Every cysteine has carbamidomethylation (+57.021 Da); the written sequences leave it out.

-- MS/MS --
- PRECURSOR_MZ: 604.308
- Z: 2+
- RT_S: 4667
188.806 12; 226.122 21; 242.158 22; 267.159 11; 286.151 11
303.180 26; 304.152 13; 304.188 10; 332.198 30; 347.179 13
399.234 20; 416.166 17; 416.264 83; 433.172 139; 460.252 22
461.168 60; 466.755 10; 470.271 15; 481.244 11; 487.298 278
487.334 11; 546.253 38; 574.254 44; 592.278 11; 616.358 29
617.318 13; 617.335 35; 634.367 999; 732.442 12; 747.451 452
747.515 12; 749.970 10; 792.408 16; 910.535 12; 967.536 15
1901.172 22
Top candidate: (-17.03)-QEGYIFALQR [99%]
Modified residues: cyclisation to pyroglutamate on the N-terminus | Molecular formula: C56H82N14O16 | Monoisotopic mass: 1206.6033 Da | Stretches of unproven order: Q1-E2, G3-Y4, Q9-R10
Ion assignments: 303.180 y2 +QR | 416.264 y3 +L | 487.298 y4 +A | 634.367 y5 +F | 747.451 y6 +I | 967.536 y8 +GY | 461.168 b4 | 574.254 b5 +I | 286.151 y2-NH3 | 399.234 y3-NH3 | 470.271 y4-NH3 | 617.335 y5-NH3 | 433.172 a4 | 546.253 a5 | 332.198 internal IFA | 481.244 internal GYIF

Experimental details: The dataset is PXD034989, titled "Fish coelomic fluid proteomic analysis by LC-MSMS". Peptides were produced with trypsin as the protease. The data come from timsTOF Pro.